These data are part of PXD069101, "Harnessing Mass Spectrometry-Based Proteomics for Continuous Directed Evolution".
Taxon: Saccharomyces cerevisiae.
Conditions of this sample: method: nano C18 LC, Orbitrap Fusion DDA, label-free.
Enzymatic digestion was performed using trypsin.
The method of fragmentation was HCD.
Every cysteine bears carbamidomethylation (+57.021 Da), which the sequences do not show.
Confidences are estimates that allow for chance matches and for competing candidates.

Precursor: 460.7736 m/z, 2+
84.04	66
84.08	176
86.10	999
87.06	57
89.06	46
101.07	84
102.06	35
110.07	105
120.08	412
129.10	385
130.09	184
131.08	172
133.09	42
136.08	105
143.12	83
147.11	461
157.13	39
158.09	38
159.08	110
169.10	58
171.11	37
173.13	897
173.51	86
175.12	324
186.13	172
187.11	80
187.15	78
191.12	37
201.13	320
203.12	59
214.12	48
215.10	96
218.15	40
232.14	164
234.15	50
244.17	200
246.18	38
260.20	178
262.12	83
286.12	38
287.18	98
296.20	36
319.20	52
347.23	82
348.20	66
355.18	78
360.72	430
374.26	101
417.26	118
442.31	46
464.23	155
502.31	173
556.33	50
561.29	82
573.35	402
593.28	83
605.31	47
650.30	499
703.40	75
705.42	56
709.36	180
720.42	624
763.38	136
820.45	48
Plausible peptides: {"TVFERIR": "tentative"}
Matched peaks:
84.04	66 [imm E-H2O]
84.08	176 [?]
86.10	999 [imm L/I]
87.06	57 [?]
89.06	46 [?]
101.07	84 [?]
102.06	35 [imm E]
110.07	105 [?]
120.08	412 [imm F]
129.10	385 [?]
130.09	184 [?]
131.08	172 [?]
133.09	42 [?]
136.08	105 [?]
143.12	83 [?]
147.11	461 [?]
157.13	39 [?]
158.09	38 [y1-NH3]
159.08	110 [?]
169.10	58 [?]
171.11	37 [?]
173.13	897 [a2]
173.51	86 [?]
175.12	324 [y1]
186.13	172 [?]
187.11	80 [?]
187.15	78 [?]
191.12	37 [?]
201.13	320 [b2]
203.12	59 [?]
214.12	48 [?]
215.10	96 [?]
218.15	40 [?]
232.14	164 [?]
234.15	50 [?]
244.17	200 [?]
246.18	38 [?]
260.20	178 [?]
262.12	83 [?]
286.12	38 [?]
287.18	98 [y4++]
296.20	36 [?]
319.20	52 [?]
347.23	82 [?]
348.20	66 [b3]
355.18	78 [?]
360.72	430 [y5++]
374.26	101 [?]
417.26	118 [?]
442.31	46 [?]
464.23	155 [?]
502.31	173 [?]
556.33	50 [y4-NH3]
561.29	82 [?]
573.35	402 [y4]
593.28	83 [?]
605.31	47 [?]
650.30	499 [?]
703.40	75 [y5-NH3]
705.42	56 [?]
709.36	180 [?]
720.42	624 [y5]
763.38	136 [?]
820.45	48 [?]